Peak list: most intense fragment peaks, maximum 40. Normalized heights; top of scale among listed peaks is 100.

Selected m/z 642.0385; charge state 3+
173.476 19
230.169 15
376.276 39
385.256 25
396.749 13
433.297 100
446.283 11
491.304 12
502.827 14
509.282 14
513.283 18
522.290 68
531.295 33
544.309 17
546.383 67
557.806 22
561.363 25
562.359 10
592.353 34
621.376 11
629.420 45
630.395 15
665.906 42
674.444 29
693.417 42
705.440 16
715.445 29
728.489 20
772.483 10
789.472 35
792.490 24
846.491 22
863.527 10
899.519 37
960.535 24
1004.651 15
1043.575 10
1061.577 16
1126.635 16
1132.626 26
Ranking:
- (tmt)-IAFLDGNTAVM(ox)LGK(tmt) [99%]
Modified residues: a TMT 6/10/11-plex tag on the N-terminus, oxidation on M11 and a TMT 6/10/11-plex tag on K14 | Precursor mass error: +1.6 ppm | Share of listed intensity explained: 57% | Backbone bonds with an ion: 11 of 13 | Neutral mass: 1923.094 Da | Stretches of unproven order: I1-F3
Peak identities: 230.169: intact tag; 376.276: y1; 396.749: y5²⁺; 433.297: y2; 531.295: y8-NH3²⁺; 546.383: y3; 561.363: b3; 629.420: y4-CH4SO; 674.444: b4; 693.417: y4; 728.489: y5-CH4SO; 789.472: b5; 792.490: y5; 846.491: b6; 863.527: y6; 960.535: b7; 1043.575: b8-H2O; 1061.577: b8; 1132.626: b9

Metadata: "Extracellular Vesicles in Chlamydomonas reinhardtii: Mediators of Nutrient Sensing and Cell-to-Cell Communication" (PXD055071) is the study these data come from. Sample source (organism): Chlamydomonas reinhardtii. Recorded for this sample: material: extracellular vesicles from culture medium. Cleavage enzyme: trypsin. Mass spectrometer: Orbitrap Fusion. Fragmentation method: HCD.